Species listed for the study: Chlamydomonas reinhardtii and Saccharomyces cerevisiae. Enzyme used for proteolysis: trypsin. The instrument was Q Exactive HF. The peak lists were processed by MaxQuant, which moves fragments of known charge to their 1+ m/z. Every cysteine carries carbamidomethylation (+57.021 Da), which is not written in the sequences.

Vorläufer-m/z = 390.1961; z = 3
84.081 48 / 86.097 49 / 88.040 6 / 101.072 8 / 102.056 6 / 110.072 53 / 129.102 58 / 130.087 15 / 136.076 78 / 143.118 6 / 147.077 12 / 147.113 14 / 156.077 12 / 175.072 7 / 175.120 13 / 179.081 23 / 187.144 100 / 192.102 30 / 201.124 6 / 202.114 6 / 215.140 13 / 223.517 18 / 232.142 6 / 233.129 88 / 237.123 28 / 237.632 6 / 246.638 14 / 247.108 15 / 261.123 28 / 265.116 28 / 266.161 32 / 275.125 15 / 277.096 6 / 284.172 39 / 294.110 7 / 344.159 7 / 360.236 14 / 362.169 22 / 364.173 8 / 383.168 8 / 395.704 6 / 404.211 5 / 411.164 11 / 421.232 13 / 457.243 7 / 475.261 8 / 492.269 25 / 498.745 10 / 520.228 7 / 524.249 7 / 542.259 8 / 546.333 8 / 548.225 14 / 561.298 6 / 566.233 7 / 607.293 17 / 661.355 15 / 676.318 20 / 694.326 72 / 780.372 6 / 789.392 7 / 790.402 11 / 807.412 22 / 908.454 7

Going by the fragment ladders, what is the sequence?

With m/z 390.1961 and charge 3+, the precursor has a neutral mass of 1167.566 Da.

y ions read from the C-terminal end; the starting point is water plus a proton (19.018):
y1 147.113: +128.095 = K
y2 284.172: +137.059 = H
y3 421.232: +137.060 = H
y4 492.269: +71.037 = A
y5 607.293: +115.024 = D
y6 694.326: +87.033 = S
y7 807.412: +113.086 = L/I
y8 908.454: +101.042 = T
From: last y ion; to: whole peptide (MH+); difference: 260.12 = possibly L/I + M(+15.99), or P + Y (order not shown)

b-ion ladder, read starting at the N-terminus, from a single proton (1.007):
b2 261.123: +260.116 = possibly L/I + M(+15.99), or P + Y (order not shown)
b3 362.169: +101.046 = T
b4 475.261: +113.092 = L/I

Sequence with mass gaps: <gap 260.116>TLSDAHHK. Each L may be isoleucine.

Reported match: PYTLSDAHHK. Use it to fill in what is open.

PY weighs 260.116, for the gap of 260.116.
Peptide mass: 1167.567 Da (calculated).

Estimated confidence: 99%
Interpreted peaks: y(1) at 147.113; y(2) at 284.172; y(3) at 421.232; y(4) at 492.269; y(4) 2+ at 246.638; y(5) at 607.293; y(6) at 694.326; y(7) at 807.412; y(7) 2+ at 404.211; y(8) at 908.454; b(2) at 261.123; b(3) at 362.169; b(4) at 475.261; y(1)-H2O at 129.102; y(1)-NH3 at 130.087; y(2)-H2O at 266.161; y(6)-H2O at 676.318; y(7)-H2O at 789.392; b(3)-H2O at 344.159; b(4)-H2O at 457.243; a(2) at 233.129; internal TL-CO at 187.144; internal LS at 201.124; internal TL at 215.140; internal HH at 275.125; internal SDAH at 411.164; immonium K-NH3 at 84.081; immonium L/I at 86.097; immonium D at 88.040; immonium H at 110.072; immonium Y at 136.076